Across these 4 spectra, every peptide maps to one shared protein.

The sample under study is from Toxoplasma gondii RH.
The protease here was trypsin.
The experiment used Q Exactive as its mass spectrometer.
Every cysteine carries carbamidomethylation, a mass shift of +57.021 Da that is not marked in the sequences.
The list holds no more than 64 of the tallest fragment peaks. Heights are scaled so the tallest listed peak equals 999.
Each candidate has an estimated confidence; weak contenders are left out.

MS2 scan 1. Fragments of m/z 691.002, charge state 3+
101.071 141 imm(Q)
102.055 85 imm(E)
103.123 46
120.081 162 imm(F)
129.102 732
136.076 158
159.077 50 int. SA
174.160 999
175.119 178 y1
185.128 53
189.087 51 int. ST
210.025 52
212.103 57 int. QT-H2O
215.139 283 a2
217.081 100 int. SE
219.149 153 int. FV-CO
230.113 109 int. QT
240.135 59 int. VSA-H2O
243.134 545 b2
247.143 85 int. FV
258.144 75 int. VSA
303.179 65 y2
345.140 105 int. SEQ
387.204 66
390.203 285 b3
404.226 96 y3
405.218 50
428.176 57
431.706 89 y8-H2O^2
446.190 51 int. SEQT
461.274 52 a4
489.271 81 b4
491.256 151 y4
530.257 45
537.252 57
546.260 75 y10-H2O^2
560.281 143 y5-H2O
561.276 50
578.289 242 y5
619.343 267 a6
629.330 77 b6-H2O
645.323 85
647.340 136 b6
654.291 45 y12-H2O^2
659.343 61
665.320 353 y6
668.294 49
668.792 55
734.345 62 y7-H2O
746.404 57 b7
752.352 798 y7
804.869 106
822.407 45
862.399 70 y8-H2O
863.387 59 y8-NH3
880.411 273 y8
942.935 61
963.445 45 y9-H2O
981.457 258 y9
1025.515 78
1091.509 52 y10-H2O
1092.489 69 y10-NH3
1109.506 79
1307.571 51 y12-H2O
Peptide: LEFVSAVSEQTQSSSSTQR
How sure: secure

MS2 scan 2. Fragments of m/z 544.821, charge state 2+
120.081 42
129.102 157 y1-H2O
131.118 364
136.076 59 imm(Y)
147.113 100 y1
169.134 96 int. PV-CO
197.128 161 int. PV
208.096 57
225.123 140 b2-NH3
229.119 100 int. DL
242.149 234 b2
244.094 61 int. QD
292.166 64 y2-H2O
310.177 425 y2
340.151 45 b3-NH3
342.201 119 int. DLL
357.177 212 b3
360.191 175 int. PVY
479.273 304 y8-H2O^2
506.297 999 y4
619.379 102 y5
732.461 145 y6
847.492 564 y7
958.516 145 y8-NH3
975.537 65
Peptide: IQDLLPVYK
How sure: secure

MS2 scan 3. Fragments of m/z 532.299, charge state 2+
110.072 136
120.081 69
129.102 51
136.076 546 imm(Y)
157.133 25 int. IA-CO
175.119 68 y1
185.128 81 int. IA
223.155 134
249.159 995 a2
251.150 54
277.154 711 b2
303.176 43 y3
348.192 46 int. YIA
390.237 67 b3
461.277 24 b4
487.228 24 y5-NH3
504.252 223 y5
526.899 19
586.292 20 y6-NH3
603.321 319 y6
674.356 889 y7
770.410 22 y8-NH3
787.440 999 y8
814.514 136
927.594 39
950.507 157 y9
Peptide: IYIAVNSGAR
How sure: secure

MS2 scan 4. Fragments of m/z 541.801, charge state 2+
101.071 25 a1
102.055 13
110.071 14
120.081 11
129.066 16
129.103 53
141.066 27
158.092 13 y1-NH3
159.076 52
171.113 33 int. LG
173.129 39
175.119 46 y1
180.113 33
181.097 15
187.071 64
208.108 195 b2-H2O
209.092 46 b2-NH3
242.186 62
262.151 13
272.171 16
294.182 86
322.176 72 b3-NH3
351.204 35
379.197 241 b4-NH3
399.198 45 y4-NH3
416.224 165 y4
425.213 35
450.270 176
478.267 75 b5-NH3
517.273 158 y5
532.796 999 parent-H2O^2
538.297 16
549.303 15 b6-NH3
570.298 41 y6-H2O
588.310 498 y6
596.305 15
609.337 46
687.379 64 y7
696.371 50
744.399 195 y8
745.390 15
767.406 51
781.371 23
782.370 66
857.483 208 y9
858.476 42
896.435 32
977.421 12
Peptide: QPLGVATPSGR
How sure: secure

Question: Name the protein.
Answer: Acetyl-coA carboxylase (BN1205_071180, V4YZX5).